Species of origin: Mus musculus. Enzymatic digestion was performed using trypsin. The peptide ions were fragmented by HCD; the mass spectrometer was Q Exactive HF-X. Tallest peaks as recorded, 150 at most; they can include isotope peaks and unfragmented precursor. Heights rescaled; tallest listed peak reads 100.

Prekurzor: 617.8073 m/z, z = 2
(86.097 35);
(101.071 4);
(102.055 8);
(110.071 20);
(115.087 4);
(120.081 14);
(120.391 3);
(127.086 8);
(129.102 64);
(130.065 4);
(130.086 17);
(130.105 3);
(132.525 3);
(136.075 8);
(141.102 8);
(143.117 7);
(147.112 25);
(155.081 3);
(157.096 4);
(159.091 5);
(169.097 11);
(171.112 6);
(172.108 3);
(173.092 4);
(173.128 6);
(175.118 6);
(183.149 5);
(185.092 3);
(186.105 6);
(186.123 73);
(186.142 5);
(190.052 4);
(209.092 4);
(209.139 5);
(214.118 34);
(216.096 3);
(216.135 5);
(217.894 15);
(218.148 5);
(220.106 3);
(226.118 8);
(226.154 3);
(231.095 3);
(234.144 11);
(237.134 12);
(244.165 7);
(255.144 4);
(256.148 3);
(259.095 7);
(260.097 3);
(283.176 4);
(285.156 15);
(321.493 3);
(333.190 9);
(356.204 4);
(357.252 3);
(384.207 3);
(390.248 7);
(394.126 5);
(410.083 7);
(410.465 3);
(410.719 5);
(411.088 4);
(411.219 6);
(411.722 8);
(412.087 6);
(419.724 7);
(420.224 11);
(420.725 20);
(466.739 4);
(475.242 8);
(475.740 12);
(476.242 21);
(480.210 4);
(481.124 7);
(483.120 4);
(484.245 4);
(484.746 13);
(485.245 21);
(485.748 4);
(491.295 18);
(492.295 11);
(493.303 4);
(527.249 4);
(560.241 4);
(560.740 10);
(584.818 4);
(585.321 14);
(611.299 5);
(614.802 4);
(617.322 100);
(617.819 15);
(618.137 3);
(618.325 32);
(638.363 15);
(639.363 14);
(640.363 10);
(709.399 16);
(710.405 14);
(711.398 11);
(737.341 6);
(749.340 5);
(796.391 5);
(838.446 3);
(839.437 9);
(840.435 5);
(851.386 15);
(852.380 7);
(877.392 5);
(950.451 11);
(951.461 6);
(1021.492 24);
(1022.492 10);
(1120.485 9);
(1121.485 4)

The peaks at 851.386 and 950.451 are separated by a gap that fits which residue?
Here the gap is 99.065, a match for valine (V) with its residue mass of 99.068.

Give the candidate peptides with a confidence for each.
NVAVNSSTEWK (99%)

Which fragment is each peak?
Imm-E (102.055), y1-H2O (129.102), y1-NH3 (130.086), y1-H2O+i (130.105), y1 (147.112), Imm-W (159.091), a2 (186.123), b2 (214.118), b3 (285.156), y2 (333.190), y6 (737.341), y7 (851.386), y8 (950.451), y8+i (951.461), y9 (1021.492), y9+i (1022.492)

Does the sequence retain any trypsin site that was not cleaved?
No.

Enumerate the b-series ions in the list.
b2 and b3.